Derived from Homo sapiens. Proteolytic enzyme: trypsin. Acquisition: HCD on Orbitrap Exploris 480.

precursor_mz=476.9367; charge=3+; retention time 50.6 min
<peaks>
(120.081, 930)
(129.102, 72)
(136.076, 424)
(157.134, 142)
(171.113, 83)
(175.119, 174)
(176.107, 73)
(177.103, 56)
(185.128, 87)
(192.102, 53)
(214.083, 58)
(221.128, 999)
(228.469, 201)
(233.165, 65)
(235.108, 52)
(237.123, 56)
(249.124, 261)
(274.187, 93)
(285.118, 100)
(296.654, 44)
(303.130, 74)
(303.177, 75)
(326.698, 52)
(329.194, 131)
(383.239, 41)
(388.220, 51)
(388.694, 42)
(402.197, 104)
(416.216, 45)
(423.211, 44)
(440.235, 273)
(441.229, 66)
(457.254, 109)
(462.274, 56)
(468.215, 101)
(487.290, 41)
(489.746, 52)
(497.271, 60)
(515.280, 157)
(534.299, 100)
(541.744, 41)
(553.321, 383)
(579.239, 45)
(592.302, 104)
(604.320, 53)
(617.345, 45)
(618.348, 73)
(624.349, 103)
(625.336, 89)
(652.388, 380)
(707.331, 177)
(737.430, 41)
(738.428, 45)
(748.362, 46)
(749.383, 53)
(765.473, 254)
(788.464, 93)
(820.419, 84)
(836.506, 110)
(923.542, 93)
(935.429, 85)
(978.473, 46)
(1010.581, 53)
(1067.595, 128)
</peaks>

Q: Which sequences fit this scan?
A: TFIGSSALVIHQR
Estimated probability: 99%
Other possibilities: none found

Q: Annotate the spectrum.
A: a2 221.128, imm F 120.081, y4 553.321, y5 652.388, y3 440.235, b2 249.124, y6 765.473, y1 175.119, int. AL-CO 157.134, y10 1067.595, y7 836.506, y10++ 534.299, y8 923.542, int. AL 185.128, int. IG 171.113, y2 303.177, int. GSSA 303.130, y8++ 462.274, y9 1010.581, y5++ 326.698, y3-NH3 423.211, y6++ 383.239
Probable second peptide in the scan: KGTDIM[Oxidation]YTGTLDCWRK (4+, m/z 476.73): b4 402.197, b5 515.280, y4 592.302, y5 707.331, y6 820.419